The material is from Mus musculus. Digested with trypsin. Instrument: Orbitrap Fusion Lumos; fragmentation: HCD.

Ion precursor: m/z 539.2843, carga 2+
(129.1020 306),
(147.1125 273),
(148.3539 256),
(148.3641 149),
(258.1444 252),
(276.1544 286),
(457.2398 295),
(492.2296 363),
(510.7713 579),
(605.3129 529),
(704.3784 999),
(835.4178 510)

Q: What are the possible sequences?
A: K[+114.0429]MVISEEK (very strong)

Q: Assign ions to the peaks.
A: y6 at 704.3784, y5 at 605.3129, y7 at 835.4178, y4 at 492.2296, y1-H2O at 129.1020, y2 at 276.1544, y1 at 147.1125, y2-H2O at 258.1444

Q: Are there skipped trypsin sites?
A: None were missed.

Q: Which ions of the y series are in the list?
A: y1, y2, y4, y5, y6 and y7.

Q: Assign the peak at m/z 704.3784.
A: m/z 704.3784 is labelled y6, which refers to the last 6 residues (VISEEK), charge 1+.